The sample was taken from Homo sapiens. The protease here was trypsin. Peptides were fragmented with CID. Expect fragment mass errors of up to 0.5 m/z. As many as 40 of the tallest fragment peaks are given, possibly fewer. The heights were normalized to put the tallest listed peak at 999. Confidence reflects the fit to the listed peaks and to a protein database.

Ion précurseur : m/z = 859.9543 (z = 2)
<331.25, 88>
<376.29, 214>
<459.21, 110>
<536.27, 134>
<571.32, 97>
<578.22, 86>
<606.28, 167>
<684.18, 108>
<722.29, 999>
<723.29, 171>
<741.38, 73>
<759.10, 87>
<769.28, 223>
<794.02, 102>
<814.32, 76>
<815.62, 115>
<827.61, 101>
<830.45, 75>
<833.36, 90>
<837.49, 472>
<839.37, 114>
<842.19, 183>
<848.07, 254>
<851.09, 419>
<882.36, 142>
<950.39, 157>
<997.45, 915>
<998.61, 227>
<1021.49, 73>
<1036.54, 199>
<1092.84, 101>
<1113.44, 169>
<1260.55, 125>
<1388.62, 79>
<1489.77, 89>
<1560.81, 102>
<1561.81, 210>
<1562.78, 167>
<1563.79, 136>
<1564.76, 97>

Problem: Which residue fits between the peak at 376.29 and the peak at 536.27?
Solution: Between the peaks lies a gap of 159.98, matching cysteine (C) with carbamidomethylation, for which the residue mass is 160.03.

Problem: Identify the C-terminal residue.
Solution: The residue is lysine (K).

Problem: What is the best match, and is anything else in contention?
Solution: [TMT6plex]-TQFYIDWC[Carbamidomethyl]K[TMT6plex]
Est. probability: 99%

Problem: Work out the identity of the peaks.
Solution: 331.25 b1; 376.29 y1; 459.21 b2; 536.27 y2; 578.22 a3; 606.28 b3; 722.29 y3; 723.29 y3+i; 741.38 a4; 769.28 b4; 837.49 y4; 851.09 p-H2O^2; 882.36 b5; 950.39 y5; 997.45 b6; 998.61 b6+i; 1113.44 y6; 1260.55 y7; 1388.62 y8

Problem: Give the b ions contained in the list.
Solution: b1, b2, b3, b4, b5 and b6.

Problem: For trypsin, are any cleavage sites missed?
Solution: No, none.

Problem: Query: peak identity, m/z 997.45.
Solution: The m/z 997.45 peak is b6, meaning the first 6 residues (TQFYID), charge 1+.